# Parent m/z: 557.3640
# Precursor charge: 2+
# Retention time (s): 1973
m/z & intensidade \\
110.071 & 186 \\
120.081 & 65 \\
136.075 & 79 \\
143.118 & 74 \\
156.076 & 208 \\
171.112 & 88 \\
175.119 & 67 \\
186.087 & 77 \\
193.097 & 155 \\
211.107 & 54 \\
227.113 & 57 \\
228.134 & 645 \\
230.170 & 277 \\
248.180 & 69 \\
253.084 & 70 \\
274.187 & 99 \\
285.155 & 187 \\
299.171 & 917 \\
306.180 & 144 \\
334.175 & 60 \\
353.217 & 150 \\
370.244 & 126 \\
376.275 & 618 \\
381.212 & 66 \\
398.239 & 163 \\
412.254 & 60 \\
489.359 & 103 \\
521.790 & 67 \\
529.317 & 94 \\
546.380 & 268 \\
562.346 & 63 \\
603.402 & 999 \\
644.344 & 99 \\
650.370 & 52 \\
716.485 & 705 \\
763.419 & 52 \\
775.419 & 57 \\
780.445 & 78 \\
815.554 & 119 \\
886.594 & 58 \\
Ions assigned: int AV-CO (143.118); int AV (171.112); int NA (186.087); b2-NH3 (211.107); b2 (228.134); cleaved tag (230.170); int NAV (285.155); b3 (299.171); a4 (370.244); y1 (376.275); b4-NH3 (381.212); b4 (398.239); y2 (489.359); y3 (546.380); y4 (603.402); y5 (716.485); y6 (815.554); y7 (886.594)
ID: LNAVLGGIK[TMT6plex] [0.99]
PTMs: a TMT 6/10/11-plex tag on K9; Formula: C48[13C]4H93N12[15N]O13; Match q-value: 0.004; Organism: Oceanidesulfovibrio marinus; Precursor neutral mass: 1112.713 Da

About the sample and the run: Material from Oceanidesulfovibrio marinus was analysed. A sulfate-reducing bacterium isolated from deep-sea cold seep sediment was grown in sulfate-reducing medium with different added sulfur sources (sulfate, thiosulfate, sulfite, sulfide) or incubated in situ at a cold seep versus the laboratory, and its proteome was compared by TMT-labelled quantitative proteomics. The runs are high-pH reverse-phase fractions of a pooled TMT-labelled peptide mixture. Conditions of this sample: run type: fraction series; strain: CS1; material: cells. The digest was prepared with trypsin. Precursors were fragmented using HCD; instrument: Q Exactive Plus.